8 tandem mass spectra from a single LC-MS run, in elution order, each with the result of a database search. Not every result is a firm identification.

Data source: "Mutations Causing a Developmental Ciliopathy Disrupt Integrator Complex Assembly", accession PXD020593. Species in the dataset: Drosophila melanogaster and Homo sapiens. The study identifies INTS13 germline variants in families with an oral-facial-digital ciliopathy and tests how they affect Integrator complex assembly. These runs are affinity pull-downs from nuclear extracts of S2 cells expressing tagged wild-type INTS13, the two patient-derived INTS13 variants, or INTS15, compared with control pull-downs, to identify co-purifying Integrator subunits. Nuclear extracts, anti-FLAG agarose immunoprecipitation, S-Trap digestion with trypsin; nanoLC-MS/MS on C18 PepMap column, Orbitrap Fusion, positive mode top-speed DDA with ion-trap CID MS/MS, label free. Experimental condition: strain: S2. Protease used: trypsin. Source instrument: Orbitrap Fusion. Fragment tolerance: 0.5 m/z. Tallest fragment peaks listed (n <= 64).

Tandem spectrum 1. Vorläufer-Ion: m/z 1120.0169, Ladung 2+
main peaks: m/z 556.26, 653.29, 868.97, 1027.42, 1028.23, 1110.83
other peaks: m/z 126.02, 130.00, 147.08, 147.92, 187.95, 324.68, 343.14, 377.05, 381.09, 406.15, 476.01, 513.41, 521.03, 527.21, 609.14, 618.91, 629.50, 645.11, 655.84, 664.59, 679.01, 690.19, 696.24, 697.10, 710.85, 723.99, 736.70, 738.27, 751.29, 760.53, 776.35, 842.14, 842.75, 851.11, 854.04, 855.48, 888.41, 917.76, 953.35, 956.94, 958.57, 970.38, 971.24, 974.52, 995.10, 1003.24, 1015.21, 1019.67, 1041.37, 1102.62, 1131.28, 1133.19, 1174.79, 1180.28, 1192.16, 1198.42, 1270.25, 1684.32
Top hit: GKPSADGGATGAAGN(+0.98)ATGSGGSQFSK
Confidence: fair
Other candidates: GKPSADGGATGAAGNATGSGGSQ(+0.98)FSK - speculative
Peaks accounted for (best match): y1-17 (130.00); y1 (147.08); y3 (381.09); b6 (556.26); y6 (653.29); y16-18^2+ (690.19); y18-18^2+ (776.35); b10 or y20^2+ (842.14); y9 (854.04); b12-17 (953.35); b12 (970.38); y24^2+ (1027.42); b13 (1041.37); p-18^2+ (1110.83); y13-18 (1180.28); y13 (1198.42)

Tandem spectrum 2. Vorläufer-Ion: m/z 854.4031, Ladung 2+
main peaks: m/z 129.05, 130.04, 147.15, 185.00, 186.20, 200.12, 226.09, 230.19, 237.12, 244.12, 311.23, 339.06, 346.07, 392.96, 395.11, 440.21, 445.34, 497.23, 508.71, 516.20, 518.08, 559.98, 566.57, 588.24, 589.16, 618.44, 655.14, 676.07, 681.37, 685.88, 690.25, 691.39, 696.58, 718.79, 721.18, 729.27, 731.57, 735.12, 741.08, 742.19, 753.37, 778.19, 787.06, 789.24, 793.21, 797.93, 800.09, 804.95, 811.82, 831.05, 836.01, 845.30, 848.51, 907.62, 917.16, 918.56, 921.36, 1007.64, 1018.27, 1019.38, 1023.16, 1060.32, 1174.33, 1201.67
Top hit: SPSGPTYTQLSAGN(+0.98)GNR
Confidence: good
Other candidates: none
Peaks accounted for: b2 (185.00); a3 (244.12); y3 (346.07); y8^2+ (395.11); y5 (518.08); y6 (589.16); y7 (676.07); b7 or y13^2+ (690.25); y14^2+ (718.79); y15-18^2+ (753.37); y8 (789.24); p-18^2+ (845.30); y9 (917.16); y10 (1018.27); y10 iso1 (1019.38)

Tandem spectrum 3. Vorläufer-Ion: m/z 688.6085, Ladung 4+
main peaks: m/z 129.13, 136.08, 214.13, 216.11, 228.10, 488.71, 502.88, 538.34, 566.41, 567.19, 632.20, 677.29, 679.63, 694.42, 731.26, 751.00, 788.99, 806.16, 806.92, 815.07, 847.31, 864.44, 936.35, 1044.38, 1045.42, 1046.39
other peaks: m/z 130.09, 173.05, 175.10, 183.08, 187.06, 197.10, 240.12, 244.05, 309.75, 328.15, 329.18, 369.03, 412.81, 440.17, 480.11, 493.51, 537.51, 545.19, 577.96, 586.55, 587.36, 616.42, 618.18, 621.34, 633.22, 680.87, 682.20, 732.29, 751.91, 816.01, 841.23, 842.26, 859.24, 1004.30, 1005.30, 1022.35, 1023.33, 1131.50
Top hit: QIKEESGSYVQISQKPTDVSLQER selected as M+2
Confidence: firm
Other candidates: none
Peaks accounted for: Y immonium (136.08); y1 (175.10); a2 (214.13); y4 (545.19); y5 (632.20); b12^2+ (682.20); y12^2+ (694.42); y6 (731.26); y6 iso1 (732.29); y13^2+ (751.00); y14^2+ (815.07); b8-18 (841.23); b8 (859.24); y15^2+ (864.44); b9-18 (1004.30); b9-17 (1005.30); b9 (1022.35); y9 (1044.38); y9 iso1 (1045.42)

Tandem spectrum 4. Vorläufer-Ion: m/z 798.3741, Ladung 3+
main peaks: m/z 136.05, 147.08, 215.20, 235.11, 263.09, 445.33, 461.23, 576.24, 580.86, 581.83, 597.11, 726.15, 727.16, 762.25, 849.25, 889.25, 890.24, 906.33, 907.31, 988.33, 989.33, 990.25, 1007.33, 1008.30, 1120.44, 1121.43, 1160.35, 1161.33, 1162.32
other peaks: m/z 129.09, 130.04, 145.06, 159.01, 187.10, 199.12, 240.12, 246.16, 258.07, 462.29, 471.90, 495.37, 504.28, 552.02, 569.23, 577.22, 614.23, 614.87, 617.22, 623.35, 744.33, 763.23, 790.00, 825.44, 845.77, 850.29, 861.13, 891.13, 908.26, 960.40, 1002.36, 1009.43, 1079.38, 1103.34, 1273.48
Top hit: C(+57.02)VEHAEYVN(+0.98)GILTGSWDNTVK
Confidence: good
Other candidates: none
Peaks accounted for: y1-18 (129.09); Y immonium (136.05); y1 (147.08); W immonium (159.01); y2 (246.16); b7^2+ (445.33); y4 (461.23); y9^2+ (504.28); y5 (576.24); b10^2+ (580.86); b5 (597.11); y11^2+ (617.22); b6 (726.15); y6 (762.25); y6 iso1 (763.23); y15-18^2+ (825.44); y7 (849.25); y7 iso1 (850.29); b7 (889.25); b7 iso1 (890.24); y8 (906.33); y8 iso1 (907.31); b8 (988.33); b8 iso1 (989.33); y9 (1007.33); y9 iso1 (1008.30); b9 (1103.34); y10 (1120.44); y10 iso1 (1121.43); b10 (1160.35); b10 iso1 (1161.33); b11 (1273.48)

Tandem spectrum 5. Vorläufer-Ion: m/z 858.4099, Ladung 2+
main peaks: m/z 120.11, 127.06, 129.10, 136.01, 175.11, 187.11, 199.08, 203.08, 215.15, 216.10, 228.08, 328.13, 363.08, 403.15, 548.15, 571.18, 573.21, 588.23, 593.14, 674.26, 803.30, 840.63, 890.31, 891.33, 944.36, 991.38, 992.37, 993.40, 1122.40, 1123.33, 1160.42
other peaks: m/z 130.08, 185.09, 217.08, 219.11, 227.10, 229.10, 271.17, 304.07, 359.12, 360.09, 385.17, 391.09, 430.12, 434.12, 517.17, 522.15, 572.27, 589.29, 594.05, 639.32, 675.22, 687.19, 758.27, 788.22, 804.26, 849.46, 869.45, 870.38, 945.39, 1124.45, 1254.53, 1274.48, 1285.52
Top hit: AMLNYMTSETGLVER selected as M+1
Confidence: firm
Other candidates: none
Peaks accounted for: Y immonium (136.01); y1 or a2 (175.11); b2 (203.08); y2 (304.07); y3-18 (385.17); y3 (403.15); b4 (430.12); y5 (573.21); b5 (593.14); y6 (674.26); y6 iso1 (675.22); y7 (803.30); y7 iso1 (804.26); y8 (890.31); y8 iso1 (891.33); y9 (991.38); y9 iso1 (992.37); y10 (1122.40); y10 iso1 (1123.33); y11 (1285.52)

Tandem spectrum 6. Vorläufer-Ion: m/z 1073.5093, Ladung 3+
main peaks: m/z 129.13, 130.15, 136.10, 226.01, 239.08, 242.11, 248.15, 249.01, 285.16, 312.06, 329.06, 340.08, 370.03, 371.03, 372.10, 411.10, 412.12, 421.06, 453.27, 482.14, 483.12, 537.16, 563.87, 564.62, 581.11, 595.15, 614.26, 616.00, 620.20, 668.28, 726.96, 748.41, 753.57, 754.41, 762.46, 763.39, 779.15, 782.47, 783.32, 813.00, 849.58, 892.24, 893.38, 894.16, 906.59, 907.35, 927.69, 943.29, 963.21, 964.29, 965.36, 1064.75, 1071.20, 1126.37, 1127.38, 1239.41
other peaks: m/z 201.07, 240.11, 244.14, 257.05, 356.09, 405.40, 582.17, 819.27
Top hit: FHSDEYIAYLQQVTPQNIQC(+57.02)N(+0.98)SVAYTK
Confidence: good
Other candidates: none
Peaks accounted for: Y immonium (136.10); b4^2+ (244.14); y2 (248.15); a2 (257.05); b2 (285.16); y3 (411.10); y4 (482.14); y4 iso1 (483.12); b9^2+ (563.87); y5 (581.11); b5 (616.00); b10^2+ (620.20); y6 (668.28); b12^2+ (748.41); y13^2+ (762.46); b6 (779.15); y7 (783.32); y14^2+ (813.00); b7 (892.24); y8 (943.29); b8 (963.21); b9 (1126.37); b9 iso1 (1127.38); b10 (1239.41)

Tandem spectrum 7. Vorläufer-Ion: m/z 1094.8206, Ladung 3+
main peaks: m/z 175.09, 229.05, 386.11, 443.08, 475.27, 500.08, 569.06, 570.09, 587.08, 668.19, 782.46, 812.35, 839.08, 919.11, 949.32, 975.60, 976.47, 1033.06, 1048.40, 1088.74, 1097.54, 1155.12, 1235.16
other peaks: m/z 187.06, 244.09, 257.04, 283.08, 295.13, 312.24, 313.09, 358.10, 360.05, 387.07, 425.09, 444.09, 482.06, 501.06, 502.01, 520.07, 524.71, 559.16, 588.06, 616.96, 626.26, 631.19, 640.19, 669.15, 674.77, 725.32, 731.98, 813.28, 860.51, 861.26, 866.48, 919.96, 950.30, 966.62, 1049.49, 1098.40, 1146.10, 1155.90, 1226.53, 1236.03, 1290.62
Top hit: C(+39.99)LEGGSVQC(+57.02)DEDLC(+57.02)LTDDAIVHSVNSIHR
Confidence: fair
Other candidates: none
Peaks accounted for: y1 (175.09); a2 (229.05); b2 (257.04); y2-17 (295.13); y2 (312.24); a3 (358.10); b3 (386.11); b3 iso1 (387.07); y3 or b4-18 (425.09); b4 (443.08); b4 iso1 (444.09); y8^2+ (475.27); b5-18 (482.06); b5 (500.08); b5 iso1 (501.06); y9^2+ (524.71); a6 (559.16); b6-18 (569.06); b6-18 iso1 (570.09); b6 (587.08); b6 iso1 (588.06); y11^2+ (616.96); y5 (626.26); b7-18 (668.19); b7-18 iso1 (669.15); y6 (725.32); y13^2+ or y19^3+ (731.98); y14^2+ (782.46); y7 (812.35); y7 iso1 (813.28); y15^2+ (839.08); b15^2+ or y22-18^3+ (860.51); y22^3+ (866.48); y16^2+ (919.11); y8 (949.32); y8 iso1 (950.30); y26^3+ or y17-18^2+ (966.62); y17^2+ (975.60); y18^2+ (1033.06); y9 (1048.40); y9 iso1 (1049.49); y19^2+ (1097.54); y20^2+ (1155.12); y21^2+ (1235.16)

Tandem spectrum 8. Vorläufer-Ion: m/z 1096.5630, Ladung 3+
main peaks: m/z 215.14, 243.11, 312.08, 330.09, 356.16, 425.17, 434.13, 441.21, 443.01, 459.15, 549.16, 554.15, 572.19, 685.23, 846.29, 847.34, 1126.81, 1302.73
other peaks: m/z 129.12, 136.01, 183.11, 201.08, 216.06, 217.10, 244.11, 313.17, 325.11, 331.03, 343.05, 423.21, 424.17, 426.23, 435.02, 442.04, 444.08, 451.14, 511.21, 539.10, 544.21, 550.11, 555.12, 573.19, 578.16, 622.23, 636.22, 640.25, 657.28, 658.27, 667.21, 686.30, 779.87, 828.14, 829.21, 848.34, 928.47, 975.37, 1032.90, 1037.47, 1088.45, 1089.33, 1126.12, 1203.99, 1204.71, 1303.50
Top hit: LEISELPVGVWTQNYKENVLEPLSN(+0.98)GTEK
Confidence: firm
Other candidates: none
Peaks accounted for: Y immonium (136.01); a2 (215.14); b2 (243.11); b3 (356.16); b4-18 (425.17); y4 (434.13); y4 iso1 (435.02); a5 (544.21); y5 (549.16); y5 iso1 (550.11); b5-18 (554.15); b5-18 iso1 (555.12); b5 (572.19); b5 iso1 (573.19); y6 (636.22); a6 (657.28); b6-18 (667.21); b6 (685.23); b6 iso1 (686.30); y14^2+ (779.87); y8 (846.29); y8 iso1 (847.34); y9 (975.37); y18^2+ (1032.90); b10 (1037.47); y10 (1088.45); y10 iso1 (1089.33); y19^2+ (1126.12); y21^2+ (1203.99)